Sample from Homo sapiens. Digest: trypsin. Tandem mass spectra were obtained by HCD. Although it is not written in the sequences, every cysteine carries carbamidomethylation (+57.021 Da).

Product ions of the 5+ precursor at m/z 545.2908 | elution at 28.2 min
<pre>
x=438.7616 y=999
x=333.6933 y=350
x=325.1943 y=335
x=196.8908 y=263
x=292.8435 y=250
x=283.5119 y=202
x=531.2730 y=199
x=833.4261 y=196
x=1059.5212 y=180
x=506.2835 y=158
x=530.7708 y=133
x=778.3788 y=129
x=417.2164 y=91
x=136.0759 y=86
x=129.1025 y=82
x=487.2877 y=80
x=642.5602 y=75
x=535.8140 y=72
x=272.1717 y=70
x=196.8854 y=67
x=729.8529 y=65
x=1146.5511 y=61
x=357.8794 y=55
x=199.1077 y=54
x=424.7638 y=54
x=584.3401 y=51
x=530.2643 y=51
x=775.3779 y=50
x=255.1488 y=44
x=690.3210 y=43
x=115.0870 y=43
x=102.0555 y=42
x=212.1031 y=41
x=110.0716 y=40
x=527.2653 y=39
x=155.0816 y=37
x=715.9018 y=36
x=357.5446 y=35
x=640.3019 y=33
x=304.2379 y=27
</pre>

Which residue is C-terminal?
It is arginine (R).

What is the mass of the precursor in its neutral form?
Mass (neutral) 2721.418 Da, computed as (m/z − 1.00728) × 5.

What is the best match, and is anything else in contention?
  RRPGAQPLPPPPPSQSPEPTEPHPR (0.99)

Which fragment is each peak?
102.0555 imm. E
110.0716 imm. H
155.0816 int PG
199.1077 int PT
255.1488 b7³⁺
272.1717 y2
292.8435 b8³⁺
325.1943 b9³⁺
333.6933 b6²⁺
357.5446 b10³⁺
417.2164 y7²⁺
438.7616 b8²⁺
487.2877 b9²⁺
506.2835 y4
530.2643 y9²⁺
535.8140 b10²⁺
584.3401 b11²⁺
715.9018 b14-H2O²⁺
729.8529 y13²⁺
778.3788 y14²⁺
833.4261 y7
1059.5212 y9
1146.5511 y10

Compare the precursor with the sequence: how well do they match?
+2.8 ppm, based on a calculated m/z of 545.2893.

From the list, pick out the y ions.
y2, y4, y7, y9, y10, y13 and y14.

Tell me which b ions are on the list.
b6, b7, b8, b9, b10 and b11.

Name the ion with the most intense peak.
The peak at m/z 438.7616 is b8²⁺: the first 8 residues (RRPGAQPL), charge 2+.